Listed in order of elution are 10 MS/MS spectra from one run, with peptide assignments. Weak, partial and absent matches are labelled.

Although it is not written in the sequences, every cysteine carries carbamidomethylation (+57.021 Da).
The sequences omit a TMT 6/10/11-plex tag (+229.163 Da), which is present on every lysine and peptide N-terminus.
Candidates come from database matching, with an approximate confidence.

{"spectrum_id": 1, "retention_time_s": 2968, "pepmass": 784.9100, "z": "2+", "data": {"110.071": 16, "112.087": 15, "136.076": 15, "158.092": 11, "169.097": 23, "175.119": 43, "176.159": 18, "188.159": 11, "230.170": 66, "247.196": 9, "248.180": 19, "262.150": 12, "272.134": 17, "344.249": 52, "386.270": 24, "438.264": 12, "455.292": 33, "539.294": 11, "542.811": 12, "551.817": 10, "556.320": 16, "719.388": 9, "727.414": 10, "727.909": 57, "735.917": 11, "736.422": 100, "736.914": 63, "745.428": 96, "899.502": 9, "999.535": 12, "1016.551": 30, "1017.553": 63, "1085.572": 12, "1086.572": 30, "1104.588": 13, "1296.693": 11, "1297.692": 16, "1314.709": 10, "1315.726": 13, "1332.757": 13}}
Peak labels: 175.12 y1, 556.32 y5, 719.39 y6, 1016.55 y9, 386.27 b1, 158.09 y1-NH3, 272.13 y2-NH3, 539.29 y5-NH3, 1085.57 y10-H3PO4, 455.29 b2-H3PO4, 735.92 precursor-H3PO4++, 112.09 imm. R-NH3, 136.08 imm. Y, 230.17 whole tag
Top hit: RS(ph)PLSYPAVNR
Match confidence: confident, 99%
Mods: phosphorylation on S2
Chemical formula: C63[13C]4H111N19[15N]O21P
Explained intensity: 31%
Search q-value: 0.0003

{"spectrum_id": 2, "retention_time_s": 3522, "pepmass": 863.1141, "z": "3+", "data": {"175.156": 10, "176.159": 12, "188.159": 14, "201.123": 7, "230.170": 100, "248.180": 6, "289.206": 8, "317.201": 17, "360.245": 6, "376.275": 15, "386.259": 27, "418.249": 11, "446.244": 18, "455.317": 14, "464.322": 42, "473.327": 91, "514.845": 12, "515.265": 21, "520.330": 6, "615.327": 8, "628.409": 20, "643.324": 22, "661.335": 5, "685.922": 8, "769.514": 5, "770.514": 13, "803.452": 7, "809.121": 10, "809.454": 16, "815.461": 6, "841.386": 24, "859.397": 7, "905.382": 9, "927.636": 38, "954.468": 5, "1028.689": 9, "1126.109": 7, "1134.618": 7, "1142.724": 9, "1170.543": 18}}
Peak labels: 376.28 y1, 473.33 y2, 927.64 y4, 464.32 y4++, 1028.69 y5, 514.85 y5++, 1142.72 y6, 628.41 y7++, 685.92 y8++, 317.20 b1, 446.24 b2, 455.32 y2-H2O, 515.27 b3-H3PO4, 643.32 b4-H3PO4, 905.38 b6-H3PO4, 289.21 a1, 418.25 a2, 230.17 whole tag
Top hit: SES(ph)QM(ox)DITDINTPKPK
Match confidence: fairly confident, 85%
Alternative assignments: SESQM(ox)DIT(ph)DINTPKPK (doubtful, 15%)
The site of the modification is ambiguous.
Mods: phosphorylation on S3 and oxidation on M5
Chemical formula: C99[13C]12H187N23[15N]3O39PS
Explained intensity: 67%
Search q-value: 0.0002

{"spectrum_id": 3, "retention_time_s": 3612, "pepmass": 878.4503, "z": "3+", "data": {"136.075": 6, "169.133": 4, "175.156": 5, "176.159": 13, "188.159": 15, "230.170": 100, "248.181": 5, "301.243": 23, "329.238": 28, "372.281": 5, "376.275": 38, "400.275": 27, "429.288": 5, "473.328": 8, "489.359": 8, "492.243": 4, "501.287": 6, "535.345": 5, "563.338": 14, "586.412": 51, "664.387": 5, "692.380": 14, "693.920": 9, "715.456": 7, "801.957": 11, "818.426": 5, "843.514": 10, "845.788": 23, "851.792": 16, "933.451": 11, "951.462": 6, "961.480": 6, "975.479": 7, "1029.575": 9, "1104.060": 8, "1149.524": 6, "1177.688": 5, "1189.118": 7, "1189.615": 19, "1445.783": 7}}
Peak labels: 376.28 y1, 489.36 y2, 586.41 y3, 715.46 y4, 843.51 y6, 1029.58 y8, 693.92 y9++, 801.96 y11++, 329.24 b1, 400.28 b2, 563.34 b3, 692.38 b4, 1104.06 y17-H3PO4++, 818.43 b6-H3PO4, 933.45 b7-H3PO4, 1149.52 b9-H3PO4, 975.48 b15-H3PO4++, 301.24 a1, 372.28 a2, 535.35 a3, 664.39 a4, 845.79 precursor-H3PO4+++, 136.08 imm. Y, 230.17 whole tag
Top hit: VAYEGS(ph)DSEKGEGAEPLK
Match confidence: leaning, 70%
Alternative assignments: VAYEGSDS(ph)EKGEGAEPLK (doubtful, 30%)
The site of the modification is ambiguous.

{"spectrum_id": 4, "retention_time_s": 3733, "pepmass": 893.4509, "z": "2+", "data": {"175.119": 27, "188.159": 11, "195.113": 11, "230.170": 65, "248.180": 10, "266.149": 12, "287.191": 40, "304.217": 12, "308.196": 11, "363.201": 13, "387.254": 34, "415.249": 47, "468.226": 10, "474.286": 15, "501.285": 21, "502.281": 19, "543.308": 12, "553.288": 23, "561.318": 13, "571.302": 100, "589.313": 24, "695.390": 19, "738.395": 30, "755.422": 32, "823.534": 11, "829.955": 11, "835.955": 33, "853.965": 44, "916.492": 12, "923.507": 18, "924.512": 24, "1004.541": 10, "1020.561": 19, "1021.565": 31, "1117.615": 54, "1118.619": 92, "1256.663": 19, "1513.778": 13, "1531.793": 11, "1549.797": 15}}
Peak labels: 175.12 y1, 561.32 y4, 755.42 y6, 923.51 y8, 1020.56 y9, 1117.62 y10, 287.19 b1, 415.25 b2, 502.28 b3, 543.31 y4-H2O, 738.40 y6-NH3, 571.30 b4-H3PO4, 387.25 a2, 474.29 a3, 195.11 internal PP, 266.15 internal PPA, 308.20 internal PPI, 363.20 internal PPPA, 468.23 internal PPIC, 230.17 whole tag
Top hit: GQSS(ph)PPPAPPICLR
Match confidence: confident, 99%
Mods: phosphorylation on S4
Chemical formula: C72[13C]4H126N20[15N]O24PS
Explained intensity: 57%
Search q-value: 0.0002

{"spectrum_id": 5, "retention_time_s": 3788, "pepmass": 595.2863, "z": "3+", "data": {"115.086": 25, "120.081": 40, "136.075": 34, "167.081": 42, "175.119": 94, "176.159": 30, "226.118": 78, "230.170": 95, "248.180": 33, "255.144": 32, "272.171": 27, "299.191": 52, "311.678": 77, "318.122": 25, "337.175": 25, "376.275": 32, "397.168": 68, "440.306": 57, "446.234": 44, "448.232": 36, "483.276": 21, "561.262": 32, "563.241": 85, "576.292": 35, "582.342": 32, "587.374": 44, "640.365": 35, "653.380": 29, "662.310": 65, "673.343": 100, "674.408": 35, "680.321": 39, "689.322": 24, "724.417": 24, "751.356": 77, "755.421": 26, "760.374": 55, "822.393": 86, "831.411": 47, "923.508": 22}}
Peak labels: 175.12 y1, 448.23 y3, 576.29 y4, 673.34 y5, 337.18 y5++, 760.37 y6, 831.41 y7, 397.17 b1, 680.32 b4, 751.36 b5, 822.39 b6, 318.12 y2-NH3, 483.28 b3-H3PO4, 563.24 b3-H2O, 582.34 b4-H3PO4, 662.31 b4-H2O, 653.38 b5-H3PO4, 724.42 b6-H3PO4, 226.12 internal PQ, 230.17 whole tag
Top hit: S(ph)PSVAAMASPQLCR
Match confidence: confident, 99%
Mods: phosphorylation on S1
Chemical formula: C68[13C]4H124N20[15N]O25PS2
Explained intensity: 60%
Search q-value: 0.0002

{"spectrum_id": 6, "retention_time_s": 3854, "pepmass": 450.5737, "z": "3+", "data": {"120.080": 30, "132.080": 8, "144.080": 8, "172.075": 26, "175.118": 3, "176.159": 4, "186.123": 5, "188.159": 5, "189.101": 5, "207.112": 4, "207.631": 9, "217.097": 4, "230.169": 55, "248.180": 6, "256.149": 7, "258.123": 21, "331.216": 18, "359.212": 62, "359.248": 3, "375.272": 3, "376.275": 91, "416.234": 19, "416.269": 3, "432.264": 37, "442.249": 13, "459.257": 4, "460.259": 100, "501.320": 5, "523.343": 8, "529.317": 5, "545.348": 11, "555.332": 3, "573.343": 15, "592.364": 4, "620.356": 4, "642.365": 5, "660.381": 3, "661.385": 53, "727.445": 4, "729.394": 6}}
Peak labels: 376.28 y1, 523.34 y2, 359.21 b1, 460.26 b2, 573.34 b3, 660.38 b4, 359.25 y1-NH3, 592.36 y3-H3PO4, 442.25 b2-H2O, 555.33 b3-H2O, 642.37 b4-H2O, 729.39 b5-H3PO4, 331.22 a1, 432.26 a2, 545.35 a3, 120.08 imm. F, 230.17 whole tag
Top hit: ETLSS(ph)FK
Match confidence: leaning, 65%
Alternative assignments: ETLS(ph)SFK (doubtful, 30%)
The site of the modification is ambiguous.

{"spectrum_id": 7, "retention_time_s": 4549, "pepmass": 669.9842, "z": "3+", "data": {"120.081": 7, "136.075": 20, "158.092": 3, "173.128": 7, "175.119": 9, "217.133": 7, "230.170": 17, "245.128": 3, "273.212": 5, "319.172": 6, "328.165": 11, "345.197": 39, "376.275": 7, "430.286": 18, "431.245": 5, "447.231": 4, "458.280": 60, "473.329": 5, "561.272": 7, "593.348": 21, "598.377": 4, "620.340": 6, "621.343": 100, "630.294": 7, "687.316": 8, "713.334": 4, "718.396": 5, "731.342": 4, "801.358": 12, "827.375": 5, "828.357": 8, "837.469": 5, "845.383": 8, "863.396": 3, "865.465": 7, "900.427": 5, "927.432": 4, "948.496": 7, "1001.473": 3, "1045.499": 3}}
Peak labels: 175.12 y1, 319.17 y3, 447.23 y4, 561.27 y5, 345.20 b1, 458.28 b2, 621.34 b3, 718.40 b4, 865.47 b5, 158.09 y1-NH3, 630.29 y6-H3PO4, 731.34 y7-H3PO4, 845.38 y8-H3PO4, 1045.50 y10-H3PO4, 948.50 b6-H2O, 430.29 a2, 593.35 a3, 837.47 a5, 217.13 internal PF-CO, 245.13 internal PF, 120.08 imm. F, 136.08 imm. Y, 230.17 whole tag
Top hit: DLYPFTVNTS(ph)NQGSR
Match confidence: leaning, 80%
Alternative assignments: DLYPFT(ph)VNTSNQGSR (doubtful, 10%); DLYPFTVNT(ph)SNQGSR (doubtful, 5%)
The site of the modification is ambiguous.

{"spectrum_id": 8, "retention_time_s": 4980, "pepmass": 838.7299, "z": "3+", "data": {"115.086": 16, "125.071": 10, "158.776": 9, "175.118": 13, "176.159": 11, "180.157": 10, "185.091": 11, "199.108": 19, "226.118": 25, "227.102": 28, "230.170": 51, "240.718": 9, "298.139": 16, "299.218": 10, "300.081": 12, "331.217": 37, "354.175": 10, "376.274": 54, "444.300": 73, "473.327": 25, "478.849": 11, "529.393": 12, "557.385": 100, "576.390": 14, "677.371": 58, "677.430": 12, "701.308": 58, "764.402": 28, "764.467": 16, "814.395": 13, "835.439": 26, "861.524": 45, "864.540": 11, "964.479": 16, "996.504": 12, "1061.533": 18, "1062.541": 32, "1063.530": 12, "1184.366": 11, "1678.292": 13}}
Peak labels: 175.12 y1, 677.37 y7, 764.40 y8, 835.44 y9, 964.48 y10, 1061.53 y11, 331.22 b1, 444.30 b2, 557.39 b3, 529.39 a3, 298.14 internal PEA, 230.17 whole tag
Top hit: TLLPWDSDES(ph)PEASPGPPGPR
Match confidence: tentative, 45%
Alternative assignments: TLLPWDS(ph)DESPEASPGPPGPR (tentative, 40%)
The site of the modification is ambiguous.

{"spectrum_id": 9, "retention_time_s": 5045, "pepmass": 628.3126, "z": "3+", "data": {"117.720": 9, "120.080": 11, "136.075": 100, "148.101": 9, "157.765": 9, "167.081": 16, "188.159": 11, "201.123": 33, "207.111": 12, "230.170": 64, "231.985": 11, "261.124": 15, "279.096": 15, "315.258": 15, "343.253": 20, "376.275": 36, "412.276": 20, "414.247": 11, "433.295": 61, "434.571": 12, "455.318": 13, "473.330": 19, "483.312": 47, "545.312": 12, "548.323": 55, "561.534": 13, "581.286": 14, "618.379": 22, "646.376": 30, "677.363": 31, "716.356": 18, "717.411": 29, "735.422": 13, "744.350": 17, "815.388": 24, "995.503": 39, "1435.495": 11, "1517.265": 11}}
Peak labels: 376.28 y1, 433.30 y2, 548.32 y3, 677.36 y4, 343.25 b1, 581.29 b3, 744.35 b4, 815.39 b5, 412.28 b2-H3PO4, 483.31 b3-H3PO4, 646.38 b4-H3PO4, 717.41 b5-H3PO4, 995.50 b7-H3PO4, 315.26 a1, 716.36 a4, 279.10 internal YD, 136.08 imm. Y, 230.17 whole tag
Top hit: LS(ph)AYAYDIEDGK
Match confidence: confident, 99%
Mods: phosphorylation on S2
Chemical formula: C76[13C]8H130N15[15N]2O29P
Explained intensity: 70%
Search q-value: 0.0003

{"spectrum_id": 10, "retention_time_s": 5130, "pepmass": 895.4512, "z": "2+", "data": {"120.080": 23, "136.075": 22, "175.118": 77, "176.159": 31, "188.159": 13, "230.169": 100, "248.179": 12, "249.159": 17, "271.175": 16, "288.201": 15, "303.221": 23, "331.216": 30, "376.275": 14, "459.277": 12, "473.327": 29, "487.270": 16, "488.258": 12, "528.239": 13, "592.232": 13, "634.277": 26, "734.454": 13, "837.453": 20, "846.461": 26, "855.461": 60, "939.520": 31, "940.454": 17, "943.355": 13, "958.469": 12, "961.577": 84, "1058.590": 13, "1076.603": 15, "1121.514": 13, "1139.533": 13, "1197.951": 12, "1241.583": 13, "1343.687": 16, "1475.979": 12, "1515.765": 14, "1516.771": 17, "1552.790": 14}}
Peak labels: 175.12 y1, 288.20 y2, 734.45 y6, 961.58 y8, 1076.60 y9, 331.22 b1, 943.36 b6, 271.18 y2-NH3, 1058.59 y9-H2O, 487.27 b3-H3PO4, 958.47 b7-H3PO4, 1121.51 b8-H3PO4, 303.22 a1, 846.46 precursor-H3PO4++, 136.08 imm. Y, 230.17 whole tag
Top hit: TSS(ph)EDNLYLAVLR
Match confidence: leaning, 65%
Alternative assignments: TS(ph)SEDNLYLAVLR (doubtful, 35%)
The site of the modification is ambiguous.

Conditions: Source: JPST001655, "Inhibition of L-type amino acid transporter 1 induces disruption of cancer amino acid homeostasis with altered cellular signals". Origin (species): Homo sapiens. Sample details: material: biliary tract cancer cells; strain: KKU-100; time: 30 min; extract: Fe(III)-IMAC phosphopeptide enrichment. The protein sample was treated with trypsin for digestion. Note that the instrument was Q Exactive.